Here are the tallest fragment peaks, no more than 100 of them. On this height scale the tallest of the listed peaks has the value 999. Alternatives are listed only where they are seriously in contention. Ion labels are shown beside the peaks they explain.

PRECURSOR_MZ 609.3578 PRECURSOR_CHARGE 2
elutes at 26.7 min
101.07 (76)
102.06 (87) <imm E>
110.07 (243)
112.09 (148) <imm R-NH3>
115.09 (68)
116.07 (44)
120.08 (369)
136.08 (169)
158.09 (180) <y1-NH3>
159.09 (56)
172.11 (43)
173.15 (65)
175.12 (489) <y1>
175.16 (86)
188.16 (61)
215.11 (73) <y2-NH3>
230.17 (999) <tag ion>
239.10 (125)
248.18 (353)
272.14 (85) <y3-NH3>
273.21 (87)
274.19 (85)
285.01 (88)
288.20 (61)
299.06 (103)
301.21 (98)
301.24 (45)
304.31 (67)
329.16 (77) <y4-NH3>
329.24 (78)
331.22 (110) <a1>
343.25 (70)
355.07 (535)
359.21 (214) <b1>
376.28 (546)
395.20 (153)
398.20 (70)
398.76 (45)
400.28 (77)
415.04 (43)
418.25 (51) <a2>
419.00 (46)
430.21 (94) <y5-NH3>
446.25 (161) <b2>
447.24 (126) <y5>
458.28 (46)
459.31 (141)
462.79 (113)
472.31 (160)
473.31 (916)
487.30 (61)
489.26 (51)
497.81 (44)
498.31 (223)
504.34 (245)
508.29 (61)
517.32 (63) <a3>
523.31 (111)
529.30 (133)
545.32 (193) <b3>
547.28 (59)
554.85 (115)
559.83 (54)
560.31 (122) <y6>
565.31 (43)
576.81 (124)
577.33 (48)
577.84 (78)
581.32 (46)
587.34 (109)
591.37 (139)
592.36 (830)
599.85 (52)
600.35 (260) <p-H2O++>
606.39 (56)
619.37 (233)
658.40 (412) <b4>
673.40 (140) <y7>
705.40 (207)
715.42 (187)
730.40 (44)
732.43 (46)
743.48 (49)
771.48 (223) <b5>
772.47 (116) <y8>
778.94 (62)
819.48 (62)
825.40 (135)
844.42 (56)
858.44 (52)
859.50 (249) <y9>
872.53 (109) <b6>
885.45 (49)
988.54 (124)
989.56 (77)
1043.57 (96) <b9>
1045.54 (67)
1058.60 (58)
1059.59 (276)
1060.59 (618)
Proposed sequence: [+229.1629]-ESVLITGGGR
Conf.: near certain
Modified residues: a TMT 6/10/11-plex tag on the N-terminus | Share of listed intensity explained: 32% | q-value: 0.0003 | Source protein: Dehydrogenase/reductase 3 (Dhrs3, A0ABZ3NNF2) | Residues the ladder does not order: none

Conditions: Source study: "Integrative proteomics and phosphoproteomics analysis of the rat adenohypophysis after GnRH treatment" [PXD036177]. The sample derives from Rattus norvegicus. The sample: material: adenohypophysis; multiplexed conditions: negative control and GnRH (gonadorelin) treated. The protease here was trypsin. Mass spectrometer Q Exactive HF, fragmentation HCD.